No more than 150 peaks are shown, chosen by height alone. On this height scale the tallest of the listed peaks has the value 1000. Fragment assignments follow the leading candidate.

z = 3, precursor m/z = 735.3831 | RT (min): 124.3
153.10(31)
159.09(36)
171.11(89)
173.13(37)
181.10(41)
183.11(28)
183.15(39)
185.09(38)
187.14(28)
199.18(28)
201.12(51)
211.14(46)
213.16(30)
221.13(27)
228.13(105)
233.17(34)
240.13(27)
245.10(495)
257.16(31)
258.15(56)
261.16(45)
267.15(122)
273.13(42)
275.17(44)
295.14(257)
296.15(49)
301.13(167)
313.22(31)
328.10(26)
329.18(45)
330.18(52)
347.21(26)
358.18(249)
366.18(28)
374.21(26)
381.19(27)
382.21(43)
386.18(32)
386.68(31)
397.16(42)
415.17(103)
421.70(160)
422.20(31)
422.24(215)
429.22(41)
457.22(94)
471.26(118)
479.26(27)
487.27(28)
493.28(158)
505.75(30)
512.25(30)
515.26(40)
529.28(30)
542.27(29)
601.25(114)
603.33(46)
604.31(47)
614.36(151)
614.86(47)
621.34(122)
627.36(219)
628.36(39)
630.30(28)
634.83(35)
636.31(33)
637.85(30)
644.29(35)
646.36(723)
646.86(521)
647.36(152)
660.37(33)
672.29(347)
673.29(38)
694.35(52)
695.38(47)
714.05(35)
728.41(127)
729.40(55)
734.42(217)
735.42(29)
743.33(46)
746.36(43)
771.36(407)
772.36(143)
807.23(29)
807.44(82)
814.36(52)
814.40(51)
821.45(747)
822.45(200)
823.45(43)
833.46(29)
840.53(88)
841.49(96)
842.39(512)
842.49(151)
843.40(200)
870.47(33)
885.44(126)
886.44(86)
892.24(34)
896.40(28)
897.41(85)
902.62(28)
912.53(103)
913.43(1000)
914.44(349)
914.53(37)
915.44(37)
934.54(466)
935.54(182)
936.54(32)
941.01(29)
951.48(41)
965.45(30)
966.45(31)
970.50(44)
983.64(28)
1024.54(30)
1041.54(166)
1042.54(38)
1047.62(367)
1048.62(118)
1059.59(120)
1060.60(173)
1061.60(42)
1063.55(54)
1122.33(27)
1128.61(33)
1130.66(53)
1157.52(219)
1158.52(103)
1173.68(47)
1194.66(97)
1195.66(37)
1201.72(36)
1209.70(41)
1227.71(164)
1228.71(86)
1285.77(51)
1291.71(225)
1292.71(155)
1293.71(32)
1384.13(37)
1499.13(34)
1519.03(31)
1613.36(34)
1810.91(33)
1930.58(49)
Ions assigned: 159.09 is imm W | 171.11 is int AV | 173.13 is int LS-CO | 183.11 is int LS-H2O | 201.12 is int LS | 240.13 is int AAP | 245.10 is int PM[Oxidation] | 257.16 is y2-H2O | 258.15 is y2-NH3 | 273.13 is a2 | 275.17 is y2 | 301.13 is b2 | 329.18 is int SLQ | 358.18 is int PM[Oxidation]I | 374.21 is int M[Oxidation]IL | 386.18 is b6(2+) | 386.68 is b6(2+) 13C | 397.16 is b3-H2O | 415.17 is b3 | 421.70 is b7(2+) | 422.20 is b7(2+) 13C | 422.24 is y3 | 429.22 is int APM[Oxidation]I | 457.22 is b8(2+) | 471.26 is int PM[Oxidation]IL | 493.28 is y4 | 505.75 is b9(2+) | 601.25 is b4 | 604.31 is y5-NH3 | 614.36 is y11-CH4SO(2+) | 614.86 is y11-CH4SO(2+) 13C | 621.34 is y5 | 637.85 is y11-NH3(2+) | 644.29 is a5 | 646.36 is y11(2+) | 646.86 is y11(2+) 13C | 647.36 is y11(2+) 13C2 | 672.29 is b5 | 673.29 is b5 13C | 714.05 is p-CH4SO(3+) | 771.36 is b6 | 772.36 is b6 13C | 814.40 is a7 | 821.45 is y7 | 822.45 is y7 13C | 823.45 is y7 13C2 | 842.39 is b7 | 843.40 is b7 13C | 885.44 is a8 | 886.44 is a8 13C | 896.40 is b8-NH3 | 913.43 is b8 | 914.44 is b8 13C | 915.44 is b8 13C2 | 934.54 is y8 | 935.54 is y8 13C | 936.54 is y8 13C2 | 1047.62 is y9 | 1048.62 is y9 13C | 1130.66 is y10-CH4SO | 1157.52 is b10 | 1158.52 is b10 13C | 1194.66 is y10 | 1195.66 is y10 13C | 1227.71 is y11-CH4SO | 1228.71 is y11-CH4SO 13C | 1291.71 is y11 | 1292.71 is y11 13C | 1293.71 is y11 13C2
First choice: HYNWAVAAPM[Oxidation]ILSLQAFQK (prob. 99%)
Modified residues: oxidation on M10 | Molecular formula: C103H154N26O26S | Monoisotopic mass: 2203.1248 Da | Mass error: +1.2 ppm | Bonds covered: 15 of 18 | Taxon: Homo sapiens | Order taken from the database: H1-Y2, S13-L14, Q18-K19

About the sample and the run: Taxon: Homo sapiens. The sample: strain: A549; material: cells; treatment: TNF-alpha; extract: diGly ubiquitin remnant enrichment, SCX fractionation; method: SILAC labelling; fraction: 4. The protease used was trypsin. Dissociation method: HCD.